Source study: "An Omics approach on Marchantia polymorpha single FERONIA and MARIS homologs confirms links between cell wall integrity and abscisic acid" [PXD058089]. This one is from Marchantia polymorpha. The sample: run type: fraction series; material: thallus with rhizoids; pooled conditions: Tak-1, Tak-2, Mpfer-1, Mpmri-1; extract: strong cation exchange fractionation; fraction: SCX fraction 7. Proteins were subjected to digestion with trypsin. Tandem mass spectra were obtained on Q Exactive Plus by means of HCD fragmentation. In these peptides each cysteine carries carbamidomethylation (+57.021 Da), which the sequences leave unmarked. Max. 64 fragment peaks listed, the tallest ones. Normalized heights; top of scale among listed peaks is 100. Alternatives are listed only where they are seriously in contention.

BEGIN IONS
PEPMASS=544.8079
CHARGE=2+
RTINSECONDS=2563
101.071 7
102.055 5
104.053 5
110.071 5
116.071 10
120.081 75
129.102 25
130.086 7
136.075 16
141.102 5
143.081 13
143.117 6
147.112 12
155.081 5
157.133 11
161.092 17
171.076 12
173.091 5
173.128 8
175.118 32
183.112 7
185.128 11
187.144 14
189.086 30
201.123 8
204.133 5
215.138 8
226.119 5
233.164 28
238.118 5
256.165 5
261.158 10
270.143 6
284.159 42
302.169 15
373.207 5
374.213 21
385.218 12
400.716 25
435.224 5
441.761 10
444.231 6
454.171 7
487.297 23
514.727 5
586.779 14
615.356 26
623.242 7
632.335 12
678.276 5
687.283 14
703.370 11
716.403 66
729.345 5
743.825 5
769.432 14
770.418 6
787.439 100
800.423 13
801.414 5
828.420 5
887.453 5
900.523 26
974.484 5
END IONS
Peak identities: 175.118 [y1 +R], 374.213 [y3 +AQ], 487.297 [y4 +L], 615.356 [y5 +Q], 716.403 [y6 +T], 787.439 [y7 +A], 900.523 [y8 +I], 189.086 [b2 +ST], 302.169 [b3 +I], 373.207 [b4 +A], 769.432 [y7-18], 770.418 [y7-17], 385.218 [y7-18^2], 441.761 [y8-18^2], 171.076 [b2-18], 284.159 [b3-18], 161.092 [a2], 155.081 [int(AT-18)], 157.133 [int(IA-28)], 173.091 [int(AT)], 185.128 [int(IA)], 187.144 [int(TI-28)], 215.138 [int(TI)], 101.071 [imm(Q)]
Ranked matches:
1. STIATQLAQR | near certain
PTMs: none
Elemental formula: C45H81N15O16
Monoisotopic mass: 1087.5986 Da
Mass error: +2.5 ppm
Share of listed intensity explained: 55%
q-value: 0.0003
Protein: 2-phosphoglycerate kinase (MARPO_0072s0015, A0A2R6WN27)
Position in protein: 147-156
Taxon: Marchantia polymorpha